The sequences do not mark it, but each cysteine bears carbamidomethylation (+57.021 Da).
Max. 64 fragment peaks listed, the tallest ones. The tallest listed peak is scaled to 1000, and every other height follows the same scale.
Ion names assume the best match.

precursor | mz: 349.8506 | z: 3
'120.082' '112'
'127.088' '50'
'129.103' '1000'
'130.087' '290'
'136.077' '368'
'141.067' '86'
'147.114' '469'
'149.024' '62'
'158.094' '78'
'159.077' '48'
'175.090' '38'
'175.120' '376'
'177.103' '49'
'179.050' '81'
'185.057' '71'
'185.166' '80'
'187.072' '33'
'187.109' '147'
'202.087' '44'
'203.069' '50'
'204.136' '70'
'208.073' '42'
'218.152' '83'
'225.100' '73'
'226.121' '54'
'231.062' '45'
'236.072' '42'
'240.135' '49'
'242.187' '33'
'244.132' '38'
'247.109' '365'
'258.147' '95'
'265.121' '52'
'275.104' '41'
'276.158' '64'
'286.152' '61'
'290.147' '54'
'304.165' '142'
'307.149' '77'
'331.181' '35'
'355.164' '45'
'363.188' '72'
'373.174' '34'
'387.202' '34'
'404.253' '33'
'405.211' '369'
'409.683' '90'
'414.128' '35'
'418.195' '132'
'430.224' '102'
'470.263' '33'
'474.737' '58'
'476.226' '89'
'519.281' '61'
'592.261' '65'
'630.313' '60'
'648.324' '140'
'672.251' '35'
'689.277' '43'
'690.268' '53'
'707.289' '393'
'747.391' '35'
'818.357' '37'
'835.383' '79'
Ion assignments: y1 +K = 147.114, y2 +E = 276.158, y3 +S = 363.188, y5 +DN = 592.261, y6 +D = 707.289, y7 +K = 835.383, y7^2 = 418.195, y8^2 +L = 474.737, y1-H2O = 129.103, y1-NH3 = 130.087, y2-H2O = 258.147, y6-H2O = 689.277, y6-NH3 = 690.268, y7-NH3 = 818.357, y7-NH3^2 = 409.683, a2 = 185.166
Plausible peptides:
1) VLKDDNSEK (0.99)
Elemental formula: C43H74N12O18
Calculated monoisotopic mass: 1046.5244 Da
Precursor mass error: +5.3 ppm
Cleavages seen: 7 of 8
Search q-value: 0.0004
Observed mass: 1046.530 Da
Stretches of unproven order: D5-N6

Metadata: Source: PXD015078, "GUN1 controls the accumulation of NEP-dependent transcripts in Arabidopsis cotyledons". Sample species: Arabidopsis thaliana. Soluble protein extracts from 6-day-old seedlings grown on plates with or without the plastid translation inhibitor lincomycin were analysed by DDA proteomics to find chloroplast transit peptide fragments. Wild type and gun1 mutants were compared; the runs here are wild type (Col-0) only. The sample: strain: Col-0; genotype: wild type; material: seedlings (cotyledons); treatment: lincomycin; time: 6 days after sowing; extract: soluble protein fraction. The protease used was trypsin. Acquisition was done on Q Exactive.